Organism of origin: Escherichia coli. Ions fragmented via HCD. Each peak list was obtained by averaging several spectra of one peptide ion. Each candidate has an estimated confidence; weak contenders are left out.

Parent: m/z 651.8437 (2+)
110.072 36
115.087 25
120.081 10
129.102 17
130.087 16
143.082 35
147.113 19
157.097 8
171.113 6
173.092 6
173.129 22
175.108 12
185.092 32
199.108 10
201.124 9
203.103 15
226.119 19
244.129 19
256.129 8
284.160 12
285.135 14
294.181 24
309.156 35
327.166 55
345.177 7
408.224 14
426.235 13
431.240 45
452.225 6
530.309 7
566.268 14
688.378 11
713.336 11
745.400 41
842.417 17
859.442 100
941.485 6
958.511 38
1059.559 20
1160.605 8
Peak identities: {"y1 +K": 147.113, "y2 +F": 294.181, "y3 +H": 431.240, "y4 +V": 530.309, "y6 +GT": 688.378, "y7 +G": 745.400, "y8 +N": 859.442, "y9 +V": 958.511, "y10 +T": 1059.559, "y11 +T": 1160.605, "b2 +AA": 143.082, "b3 +T": 244.129, "b4 +T": 345.177, "y1-H2O": 129.102, "y1-NH3": 130.087, "y8-NH3": 842.417, "y9-NH3": 941.485, "b3-H2O": 226.119, "b4-H2O": 327.166, "b5-H2O": 426.235, "a2": 115.087, "internal AT": 173.092, "internal TV-CO": 173.129, "internal TT-CO": 175.108, "internal TT-H2O": 185.092, "internal TV": 201.124, "internal TT": 203.103, "internal HF": 285.135, "imm. H": 110.072, "imm. F": 120.081}
Best candidate: AATTVNGGTVHFK
Estimated confidence: 0.99
Other candidates: n/a
Modified residues: none | Formula: C57H91N17O18 | Calculated monoisotopic mass: 1301.6728 Da | Matched intensity: 85% | Organism: Escherichia coli | Residues the ladder does not order: G8-T9